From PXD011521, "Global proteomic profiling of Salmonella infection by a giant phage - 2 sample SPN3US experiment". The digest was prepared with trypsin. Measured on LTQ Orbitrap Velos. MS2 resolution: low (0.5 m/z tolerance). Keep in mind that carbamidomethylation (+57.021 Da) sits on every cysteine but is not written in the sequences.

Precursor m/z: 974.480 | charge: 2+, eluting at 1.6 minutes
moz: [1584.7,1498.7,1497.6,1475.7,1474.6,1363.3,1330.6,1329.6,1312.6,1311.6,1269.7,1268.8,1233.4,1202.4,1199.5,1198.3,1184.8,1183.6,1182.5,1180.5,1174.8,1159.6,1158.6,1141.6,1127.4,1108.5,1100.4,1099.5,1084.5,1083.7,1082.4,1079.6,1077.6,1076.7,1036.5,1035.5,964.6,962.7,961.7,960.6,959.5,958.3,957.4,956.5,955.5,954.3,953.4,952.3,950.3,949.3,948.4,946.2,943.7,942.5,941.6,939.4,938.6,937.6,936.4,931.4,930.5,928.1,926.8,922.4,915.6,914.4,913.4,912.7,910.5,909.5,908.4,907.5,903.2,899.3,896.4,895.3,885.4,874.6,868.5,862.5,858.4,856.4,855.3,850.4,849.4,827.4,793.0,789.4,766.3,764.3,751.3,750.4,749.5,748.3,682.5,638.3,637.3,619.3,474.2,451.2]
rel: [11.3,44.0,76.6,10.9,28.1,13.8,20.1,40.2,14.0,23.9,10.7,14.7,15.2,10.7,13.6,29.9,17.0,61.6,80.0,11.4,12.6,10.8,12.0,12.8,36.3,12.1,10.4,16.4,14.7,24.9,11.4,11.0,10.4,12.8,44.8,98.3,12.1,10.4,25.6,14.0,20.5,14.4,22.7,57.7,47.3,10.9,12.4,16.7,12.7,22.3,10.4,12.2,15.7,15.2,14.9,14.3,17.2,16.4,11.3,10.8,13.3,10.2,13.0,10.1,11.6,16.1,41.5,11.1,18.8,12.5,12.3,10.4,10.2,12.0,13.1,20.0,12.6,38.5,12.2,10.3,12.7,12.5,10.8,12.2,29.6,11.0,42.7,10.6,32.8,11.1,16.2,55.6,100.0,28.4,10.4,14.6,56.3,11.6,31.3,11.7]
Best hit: AEYSPAFFGEVLYGELR
Probability: 0.90
Elemental formula: C92H130N20O27
Theoretical neutral mass: 1946.9414 Da
Share of listed intensity explained: 54%
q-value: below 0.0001
Precursor neutral mass: 1946.945 Da
Order not shown by the fragments: A1-E2, P5-A6, G9-E10, G14-R17
Assigned peaks: {"451.2": "b(4)+", "474.2": "y(4)+", "619.3": "b(6)+ or y(5)-H2O+", "637.3": "y(5)+", "638.3": "y(5)+ M+1", "748.3": "b(7)-H2O+", "749.5": "y(13)++", "750.4": "y(6)+", "751.3": "y(6)+ M+1", "766.3": "b(7)+", "793.0": "y(14)++", "849.4": "y(7)+", "850.4": "y(7)+ M+1", "874.6": "y(15)++", "895.3": "b(8)-H2O+", "896.4": "b(8)-H2O+ M+1", "913.4": "b(8)+", "914.4": "b(8)+ M+1", "952.3": "b(9)-H2O+", "953.4": "b(9)-H2O+ M+1", "1035.5": "y(9)+", "1036.5": "y(9)+ M+1", "1099.5": "b(10)+", "1100.4": "b(10)+ M+1", "1180.5": "b(11)-H2O+", "1182.5": "y(10)+", "1183.6": "y(10)+ M+1", "1311.6": "b(12)+", "1329.6": "y(11)+", "1330.6": "y(11)+ M+1", "1474.6": "b(13)+", "1475.7": "b(13)+ M+1", "1497.6": "y(13)+", "1498.7": "y(13)+ M+1", "1584.7": "y(14)+"}